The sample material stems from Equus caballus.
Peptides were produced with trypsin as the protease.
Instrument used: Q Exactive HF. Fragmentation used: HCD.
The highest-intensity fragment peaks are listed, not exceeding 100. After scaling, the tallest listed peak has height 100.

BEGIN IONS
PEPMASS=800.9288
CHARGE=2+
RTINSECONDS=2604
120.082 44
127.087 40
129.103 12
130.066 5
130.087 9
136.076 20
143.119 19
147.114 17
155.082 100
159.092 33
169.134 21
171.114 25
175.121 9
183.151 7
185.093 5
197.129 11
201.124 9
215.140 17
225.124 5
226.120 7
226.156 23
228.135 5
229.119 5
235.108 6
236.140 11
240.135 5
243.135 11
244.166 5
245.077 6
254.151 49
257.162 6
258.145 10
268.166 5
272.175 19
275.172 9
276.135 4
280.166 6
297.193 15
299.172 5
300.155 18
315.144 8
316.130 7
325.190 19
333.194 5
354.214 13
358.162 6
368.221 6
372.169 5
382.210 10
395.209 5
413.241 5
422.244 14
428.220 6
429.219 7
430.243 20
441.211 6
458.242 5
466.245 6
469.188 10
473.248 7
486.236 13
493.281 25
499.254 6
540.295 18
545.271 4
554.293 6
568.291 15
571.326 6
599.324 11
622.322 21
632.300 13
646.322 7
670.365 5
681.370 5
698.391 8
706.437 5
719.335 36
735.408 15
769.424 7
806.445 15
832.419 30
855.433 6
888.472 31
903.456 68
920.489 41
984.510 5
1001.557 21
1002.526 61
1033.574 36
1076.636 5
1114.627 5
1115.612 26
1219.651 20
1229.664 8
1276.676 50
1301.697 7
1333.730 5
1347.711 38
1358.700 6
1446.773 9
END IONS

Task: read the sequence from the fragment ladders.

Precursor m/z = 800.9288, charge = 2+, neutral mass = 1599.843 Da.

Stepping through the y ions from the C-terminus, beginning from water plus a proton (19.018):
y1 147.114: +128.096 = K
y2 275.172: +128.058 = Q
y3 422.244: +147.072 = F
y4 493.281: +71.037 = A
y5 622.322: +129.041 = E
y6 735.408: +113.086 = L/I
y7 806.445: +71.037 = A
y8 920.489: +114.044 = N
y9 1033.574: +113.085 = L/I
y10 1219.651: +186.077 = W
y11 1276.676: +57.025 = G
y12 1347.711: +71.035 = A
y13 1446.773: +99.062 = V
Subtract the last y ion from the whole peptide (MH+): 154.08 = a gap that may be G + P (this step gives no order)

The b ladder begins at 1.007 (a proton) and is read from the N-terminus:
b2 155.082: +154.075 = a gap that may be G + P (this step gives no order)
b3 254.151: +99.069 = V
b4 325.190: +71.039 = A
b5 382.210: +57.020 = G
b6 568.291: +186.081 = W
b7 681.370: +113.079 = L/I

These steps get as far as <154.075>VAGWLNALEAFQK, leaving the gaps open. Mass does not tell L from I, so L stands for either.

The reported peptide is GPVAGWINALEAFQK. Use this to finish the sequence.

GP weighs 154.074, for the gap of 154.075.
Total: 1599.841 Da calculated, 1599.843 Da from the precursor.

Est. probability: 99%
Fragment ions:
m/z 120.082: immonium F
m/z 127.087: a2
m/z 129.103: y1-H2O
m/z 130.087: y1-NH3
m/z 143.119: int(VA-CO)
m/z 147.114: y1
m/z 155.082: b2
m/z 159.092: immonium W
m/z 169.134: int(PV-CO)
m/z 171.114: int(VA)
m/z 197.129: int(PV)
m/z 215.140: int(LE-CO)
m/z 225.124: int(LE-H2O)
m/z 226.156: a3
m/z 228.135: int(IN)
m/z 236.140: b3-H2O
m/z 243.135: int(LE)
m/z 254.151: b3
m/z 257.162: y2-H2O
m/z 258.145: y2-NH3
m/z 268.166: int(PVA)
m/z 275.172: y2
m/z 276.135: int(FQ)
m/z 297.193: a4
m/z 299.172: int(INA)
m/z 315.144: int(AGW)
m/z 325.190: b4
m/z 354.214: a5
m/z 382.210: b5
m/z 395.209: y7-NH3(2+)
m/z 422.244: y3
m/z 428.220: int(NALE)
m/z 493.281: y4
m/z 540.295: a6
m/z 568.291: b6
m/z 622.322: y5
m/z 681.370: b7
m/z 735.408: y6
m/z 806.445: y7
m/z 903.456: y8-NH3
m/z 920.489: y8
m/z 1033.574: y9
m/z 1219.651: y10
m/z 1276.676: y11
m/z 1347.711: y12
m/z 1446.773: y13